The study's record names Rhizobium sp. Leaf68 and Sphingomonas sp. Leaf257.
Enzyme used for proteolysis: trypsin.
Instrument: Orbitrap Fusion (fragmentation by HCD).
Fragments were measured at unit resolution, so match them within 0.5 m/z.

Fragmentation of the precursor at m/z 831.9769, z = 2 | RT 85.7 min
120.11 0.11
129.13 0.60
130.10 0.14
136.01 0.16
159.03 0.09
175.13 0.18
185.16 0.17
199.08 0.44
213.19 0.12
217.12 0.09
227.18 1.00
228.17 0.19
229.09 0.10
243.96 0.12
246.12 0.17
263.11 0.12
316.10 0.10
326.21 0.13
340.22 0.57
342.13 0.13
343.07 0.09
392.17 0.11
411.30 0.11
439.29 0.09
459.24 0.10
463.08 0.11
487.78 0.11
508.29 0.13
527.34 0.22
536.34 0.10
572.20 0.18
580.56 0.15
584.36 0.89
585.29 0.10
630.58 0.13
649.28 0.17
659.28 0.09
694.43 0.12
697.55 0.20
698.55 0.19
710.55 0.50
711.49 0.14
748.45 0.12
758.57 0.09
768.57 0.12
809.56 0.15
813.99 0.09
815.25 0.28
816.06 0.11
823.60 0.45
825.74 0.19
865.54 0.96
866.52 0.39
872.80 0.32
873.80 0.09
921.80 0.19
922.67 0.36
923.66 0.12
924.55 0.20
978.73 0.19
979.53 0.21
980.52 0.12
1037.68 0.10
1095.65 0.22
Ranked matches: {"ILLVEDDPALGPAIAR": "99%"}
Modifications: none
Elemental formula: C75H127N19O23
Precursor error: +2.4 ppm
Explained intensity: 42%
Bonds covered: 12 of 15
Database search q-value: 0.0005
Residues whose order the peaks leave open: P12-I14
Peak assignments:
120.11 0.11 (unknown)
129.13 0.60 (unknown)
130.10 0.14 (unknown)
136.01 0.16 (unknown)
159.03 0.09 (unknown)
175.13 0.18 (y(1))
185.16 0.17 (unknown)
199.08 0.44 (a(2))
213.19 0.12 (unknown)
217.12 0.09 (unknown)
227.18 1.00 (b(2))
228.17 0.19 (unknown)
229.09 0.10 (unknown)
243.96 0.12 (unknown)
246.12 0.17 (y(2))
263.11 0.12 (unknown)
316.10 0.10 (unknown)
326.21 0.13 (unknown)
340.22 0.57 (b(3))
342.13 0.13 (unknown)
343.07 0.09 (unknown)
392.17 0.11 (unknown)
411.30 0.11 (a(4))
439.29 0.09 (b(4))
459.24 0.10 (unknown)
463.08 0.11 (unknown)
487.78 0.11 (unknown)
508.29 0.13 (unknown)
527.34 0.22 (y(5))
536.34 0.10 (unknown)
572.20 0.18 (unknown)
580.56 0.15 (unknown)
584.36 0.89 (y(6))
585.29 0.10 (y(6) isotope)
630.58 0.13 (unknown)
649.28 0.17 (unknown)
659.28 0.09 (unknown)
694.43 0.12 (unknown)
697.55 0.20 (y(7))
698.55 0.19 (unknown)
710.55 0.50 (unknown)
711.49 0.14 (unknown)
748.45 0.12 (unknown)
758.57 0.09 (unknown)
768.57 0.12 (y(8))
809.56 0.15 (unknown)
813.99 0.09 (unknown)
815.25 0.28 (unknown)
816.06 0.11 (unknown)
823.60 0.45 (unknown)
825.74 0.19 (unknown)
865.54 0.96 (y(9))
866.52 0.39 (y(9) isotope)
872.80 0.32 (unknown)
873.80 0.09 (unknown)
921.80 0.19 (unknown)
922.67 0.36 (unknown)
923.66 0.12 (unknown)
924.55 0.20 (unknown)
978.73 0.19 (unknown)
979.53 0.21 (unknown)
980.52 0.12 (y(10))
1037.68 0.10 (unknown)
1095.65 0.22 (y(11))